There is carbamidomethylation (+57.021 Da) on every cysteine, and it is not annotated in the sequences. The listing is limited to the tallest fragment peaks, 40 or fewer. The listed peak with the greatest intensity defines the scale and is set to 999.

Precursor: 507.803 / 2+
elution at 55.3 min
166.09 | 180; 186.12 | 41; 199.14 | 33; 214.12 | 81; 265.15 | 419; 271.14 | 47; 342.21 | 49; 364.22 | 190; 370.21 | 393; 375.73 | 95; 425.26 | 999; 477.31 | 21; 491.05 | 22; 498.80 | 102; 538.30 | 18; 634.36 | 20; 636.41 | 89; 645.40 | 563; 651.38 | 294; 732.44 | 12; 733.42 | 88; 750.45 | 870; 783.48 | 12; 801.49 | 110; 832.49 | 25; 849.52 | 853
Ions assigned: 166.09 y1, 265.15 y2, 364.22 y3, 477.31 y4, 645.40 y6, 801.49 y8, 214.12 b2, 271.14 b3, 370.21 b4, 538.30 b6, 651.38 b7, 750.45 b8, 849.52 b9, 634.36 b7-NH3, 732.44 b8-H2O, 733.42 b8-NH3, 832.49 b9-NH3, 186.12 a2, 342.21 a4, 498.80 p-H2O++, 199.14 int(VV)
Best hit: NVGVPALVVF
Probability correct: 99%
PTMs: none | Chemical formula: C49H79N11O12 | Cleavages seen: 7 of 9 | From protein: Elongation factor Tu (tuf, P64028) | Precursor neutral mass: 1013.591 Da

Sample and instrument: The sample under study is from Staphylococcus aureus. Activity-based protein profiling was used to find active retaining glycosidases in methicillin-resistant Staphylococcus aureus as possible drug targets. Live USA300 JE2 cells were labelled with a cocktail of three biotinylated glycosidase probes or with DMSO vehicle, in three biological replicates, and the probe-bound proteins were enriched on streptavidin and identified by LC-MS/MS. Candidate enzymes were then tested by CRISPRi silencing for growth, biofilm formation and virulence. Experimental condition: strain: USA300 JE2; material: cells; medium: tryptic soy agar with 100 mM MgCl2; time: 24 h growth; extract: streptavidin enrichment of probe-labelled proteins. Cleaved with trypsin. The instrument was LTQ Orbitrap, and the fragmentation method was CID.